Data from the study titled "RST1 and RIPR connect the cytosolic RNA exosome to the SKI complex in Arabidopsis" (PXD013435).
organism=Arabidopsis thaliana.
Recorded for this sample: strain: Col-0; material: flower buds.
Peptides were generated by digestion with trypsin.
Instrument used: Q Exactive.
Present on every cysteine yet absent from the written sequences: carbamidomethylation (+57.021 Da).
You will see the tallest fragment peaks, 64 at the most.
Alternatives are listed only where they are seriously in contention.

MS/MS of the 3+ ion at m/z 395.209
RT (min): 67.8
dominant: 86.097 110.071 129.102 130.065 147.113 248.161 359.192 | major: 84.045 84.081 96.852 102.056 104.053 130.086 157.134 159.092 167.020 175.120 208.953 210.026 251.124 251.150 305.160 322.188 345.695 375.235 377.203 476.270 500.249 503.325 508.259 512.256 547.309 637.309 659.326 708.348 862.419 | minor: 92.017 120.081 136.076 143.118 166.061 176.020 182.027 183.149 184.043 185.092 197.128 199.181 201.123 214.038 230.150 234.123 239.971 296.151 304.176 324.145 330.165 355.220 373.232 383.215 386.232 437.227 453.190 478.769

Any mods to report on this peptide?
No, none.

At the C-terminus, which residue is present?
Lysine, K.

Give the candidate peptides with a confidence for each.
ALHWEAVETK 99%

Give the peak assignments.
84.045 immonium E-18; 84.081 immonium K-17; 86.097 immonium L/I; 102.056 immonium E; 110.071 immonium H; 129.102 y1-18; 130.086 y1-17; 147.113 y1; 157.134 a2; 159.092 immonium W; 230.150 y2-18; 248.161 y2; 251.150 LH internal; 296.151 HW-28 internal; 304.176 b3-18; 322.188 b3; 324.145 HW internal; 330.165 y6-17^2; 359.192 y3-18; 377.203 y3; 437.227 LHW internal; 453.190 HWE internal; 476.270 y4; 500.249 y8^2; 508.259 b4; 547.309 y5; 637.309 b5; 659.326 y6-17; 708.348 b6; 862.419 y7

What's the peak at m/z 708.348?
It is b6 at m/z 708.348: the first 6 residues (ALHWEA), charge 1+.

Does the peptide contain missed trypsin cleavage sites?
No.